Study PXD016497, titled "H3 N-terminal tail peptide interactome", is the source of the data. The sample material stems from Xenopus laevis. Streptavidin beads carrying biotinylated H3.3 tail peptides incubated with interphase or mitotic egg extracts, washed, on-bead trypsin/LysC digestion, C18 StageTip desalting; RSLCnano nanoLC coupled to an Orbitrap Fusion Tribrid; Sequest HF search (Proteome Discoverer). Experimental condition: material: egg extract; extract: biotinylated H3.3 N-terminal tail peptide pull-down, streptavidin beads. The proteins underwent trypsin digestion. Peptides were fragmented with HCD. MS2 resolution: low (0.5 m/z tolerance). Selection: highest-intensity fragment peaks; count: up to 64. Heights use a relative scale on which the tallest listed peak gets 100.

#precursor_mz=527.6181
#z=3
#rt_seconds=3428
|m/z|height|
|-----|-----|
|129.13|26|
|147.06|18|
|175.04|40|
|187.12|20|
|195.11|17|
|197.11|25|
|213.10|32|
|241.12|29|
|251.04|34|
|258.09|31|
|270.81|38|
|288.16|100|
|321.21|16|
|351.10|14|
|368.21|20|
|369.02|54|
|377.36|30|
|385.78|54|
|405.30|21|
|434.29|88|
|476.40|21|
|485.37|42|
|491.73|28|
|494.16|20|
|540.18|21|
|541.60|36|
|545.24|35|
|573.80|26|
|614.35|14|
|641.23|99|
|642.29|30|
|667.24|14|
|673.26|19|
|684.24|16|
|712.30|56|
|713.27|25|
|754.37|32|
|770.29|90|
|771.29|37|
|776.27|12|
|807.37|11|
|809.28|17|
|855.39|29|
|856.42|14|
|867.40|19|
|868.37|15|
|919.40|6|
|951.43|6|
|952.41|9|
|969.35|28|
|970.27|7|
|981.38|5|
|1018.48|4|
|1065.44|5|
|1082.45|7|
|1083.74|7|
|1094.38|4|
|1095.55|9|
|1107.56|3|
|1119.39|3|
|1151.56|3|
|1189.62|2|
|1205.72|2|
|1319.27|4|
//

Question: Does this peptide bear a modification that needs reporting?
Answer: No, none.

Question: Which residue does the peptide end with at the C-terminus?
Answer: Arginine (R).

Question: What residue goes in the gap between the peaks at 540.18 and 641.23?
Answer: The step is 101.05; threonine (T) has residue mass 101.05 and matches it.

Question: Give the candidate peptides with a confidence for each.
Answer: QEQIINTLTHDLR, 0.99

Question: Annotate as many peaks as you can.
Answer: 288.16 [y_2], 641.23 [y_5], 369.02 [b_3-NH3], 485.37 [y_8(2+)], 175.04 [y_1], 270.81 [y_4(2+)], 541.60 [y_9(2+)], 754.37 [y_6], 258.09 [b_2], 642.29 [y_5 iso1], 855.39 [y_7], 969.35 [y_8], 405.30 [b_7-H2O(2+)], 540.18 [y_4], 476.40 [y_8-H2O(2+)], 321.21 [y_5(2+)], 856.42 [y_7 iso1], 952.41 [y_8-NH3], 1082.45 [y_9], 970.27 [y_8 iso1], 951.43 [y_8-H2O], 1065.44 [y_9-NH3]

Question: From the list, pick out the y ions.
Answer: y1, y2, y4, y5, y6, y7, y8 and y9.

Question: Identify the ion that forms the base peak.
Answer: The ion y_2 gives the peak at m/z 288.16; it corresponds to the last 2 residues (LR), charge 1+.

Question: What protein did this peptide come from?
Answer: Nucleoprotein TPR (tpr, Q5EE04), residues 430 to 442; number of other genes with the same peptide: 2.

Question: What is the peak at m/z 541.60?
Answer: m/z 541.60 is labelled y_9(2+), which refers to the last 9 residues (INTLTHDLR), charge 2+.